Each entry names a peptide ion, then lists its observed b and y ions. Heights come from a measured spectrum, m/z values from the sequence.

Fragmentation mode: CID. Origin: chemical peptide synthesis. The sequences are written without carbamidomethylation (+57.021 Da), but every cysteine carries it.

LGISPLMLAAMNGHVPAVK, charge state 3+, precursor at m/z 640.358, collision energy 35
246.18	3	y2
257.17	1	y5²⁺
284.20	5	b3
317.22	1	y3
354.21	2	y7²⁺
371.23	8	b4
411.24	2	y8²⁺
414.27	9	y4
468.28	3	b5
512.27	8	y10²⁺
513.34	3	y5
547.79	9	y11²⁺
581.37	4	b6
604.33	6	y12²⁺
650.40	1	y6
669.85	2	y13²⁺
703.87	1	b14²⁺
707.42	2	y7
712.41	3	b7
726.40	5	y14²⁺
753.40	5	b15²⁺
774.92	96	y15²⁺
801.93	4	b16²⁺
818.44	100	y16²⁺
821.46	3	y8
825.49	2	b8
837.45	25	b17²⁺
874.98	19	y17²⁺
886.98	3	b18²⁺
896.53	1	b9
903.49	44	y18²⁺
952.50	1	y9
967.56	2	b10
1023.54	2	y10
1094.58	1	y11
1098.60	1	b11
1269.67	1	b13
1338.70	1	y13

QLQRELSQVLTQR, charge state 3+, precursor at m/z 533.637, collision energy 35
175.12	4	y1
242.15	30	b2
259.16	3	y4²⁺
303.18	10	y2
308.69	7	y5²⁺
328.18	1	b5²⁺
370.21	8	b3
372.72	7	y6²⁺
384.72	6	b6²⁺
404.23	55	y3
416.24	7	y7²⁺
428.24	13	b7²⁺
492.27	45	b8²⁺
517.31	100	y4
526.31	2	b4
541.80	43	b9²⁺
598.34	39	b10²⁺
615.35	12	y10²⁺
616.38	33	y5
648.87	15	b11²⁺
655.35	6	b5
679.38	29	y11²⁺
712.90	11	b12²⁺
744.44	16	y6
768.44	4	b6
831.47	11	y7
855.47	8	b7
983.53	5	b8
1082.60	1	b9

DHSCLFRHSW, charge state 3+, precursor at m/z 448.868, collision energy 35
205.10	24	y1
215.10	1	y3²⁺
250.58	1	b4²⁺
253.09	60	b2
292.13	48	y2
293.15	8	y4²⁺
307.12	1	b5²⁺
340.13	4	b3
366.68	3	y5²⁺
380.66	1	b6²⁺
423.22	5	y6²⁺
429.19	7	y3
458.71	5	b7²⁺
500.16	7	b4
503.24	10	y7²⁺
527.24	72	b8²⁺
546.76	100	y8²⁺
570.75	92	b9²⁺
585.29	7	y4
613.24	5	b5
615.29	2	y9²⁺
732.36	8	y5
760.31	2	b6
845.44	2	y6
916.41	6	b7
1053.47	1	b8

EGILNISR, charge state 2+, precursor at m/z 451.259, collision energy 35
175.12	11	y1
187.07	5	b2
245.14	1	y4²⁺
262.15	69	y2
300.16	11	b3
301.68	7	y5²⁺
358.23	7	y6²⁺
375.24	86	y3
386.74	1	y7²⁺
413.24	4	b4
489.28	100	y4
527.28	2	b5
602.36	53	y5
640.37	2	b6
715.45	3	y6
727.40	1	b7
772.47	1	y7

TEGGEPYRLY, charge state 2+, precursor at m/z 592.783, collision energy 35
182.08	2	y1
231.10	17	b2
288.12	4	b3
295.17	5	y2
345.14	2	b4
356.19	1	y5²⁺
445.70	5	b8²⁺
451.27	6	y3
474.18	32	b5
477.74	3	y8²⁺
502.25	20	b9²⁺
542.26	1	y9²⁺
571.24	1	b6
614.33	2	y4
711.38	100	y5
734.30	3	b7
840.43	5	y6
890.40	10	b8
897.45	5	y7
954.47	52	y8
1003.48	8	b9
1083.51	1	y9

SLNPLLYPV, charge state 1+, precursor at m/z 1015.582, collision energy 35
315.17	1	b3
378.20	1	y3
412.22	1	b4
491.29	1	y4
525.30	2	b5
604.37	1	y5
638.39	20	b6
701.42	7	y6
801.45	100	b7
815.47	1	y7
898.50	3	b8

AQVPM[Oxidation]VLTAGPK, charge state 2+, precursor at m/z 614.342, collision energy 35
200.10	17	b2
244.17	1	y2
299.17	21	b3
301.19	1	y3
343.22	1	y7²⁺
372.22	1	y4
396.22	1	b4
416.73	1	y8²⁺
465.26	43	y9²⁺
473.27	2	y5
514.79	25	y10²⁺
543.26	1	b5
578.82	1	y11²⁺
586.36	2	y6
642.33	1	b6
685.42	1	y7
755.41	2	b7
832.46	1	y8
856.46	1	b8
927.50	1	b9
929.51	100	y9
984.52	1	b10
1028.58	15	y10
1081.57	1	b11

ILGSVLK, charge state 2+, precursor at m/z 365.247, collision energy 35
147.11	1	y1
227.18	39	b2
252.16	1	y5²⁺
260.20	1	y2
284.20	1	b3
308.71	1	y6²⁺
359.27	1	y3
371.23	1	b4
446.30	1	y4
470.30	1	b5
503.32	100	y5
583.38	1	b6
616.40	17	y6

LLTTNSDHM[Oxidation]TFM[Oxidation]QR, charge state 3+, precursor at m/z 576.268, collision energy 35
175.12	1	y1
225.61	1	y3²⁺
227.18	5	b2
299.14	1	y4²⁺
303.18	1	y2
328.22	1	b3
349.67	1	y5²⁺
423.19	1	y6²⁺
429.27	1	b4
450.21	1	y3
491.72	2	y7²⁺
515.24	1	b9²⁺
543.31	2	b5
549.23	10	y8²⁺
565.76	1	b10²⁺
592.74	2	y9²⁺
597.28	1	y4
630.35	1	b6
639.30	1	b11²⁺
649.77	4	y10²⁺
698.33	1	y5
700.29	9	y11²⁺
745.37	1	b7
750.81	100	y12²⁺
776.84	1	b13²⁺
807.36	5	y13²⁺
845.36	1	y6
882.43	1	b8
982.42	1	y7
1029.47	1	b9
1130.51	1	b10

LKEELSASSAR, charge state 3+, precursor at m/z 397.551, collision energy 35
167.10	2	y3²⁺
175.12	3	y1
186.12	1	b3²⁺
210.61	11	y4²⁺
242.19	8	b2
246.13	24	y5²⁺
246.16	24	y2
250.64	10	b4²⁺
289.65	18	y6²⁺
307.18	85	b5²⁺
333.19	54	y3
346.19	3	y7²⁺
350.70	32	b6²⁺
371.23	4	b3
420.22	100	y4
429.73	42	b8²⁺
473.25	17	b9²⁺
475.23	6	y9²⁺
491.26	30	y5
500.27	25	b4
508.77	1	b10²⁺
539.28	7	y10²⁺
578.29	18	y6
613.36	22	b5
691.37	1	y7
700.39	14	b6
771.42	6	b7
858.46	1	b8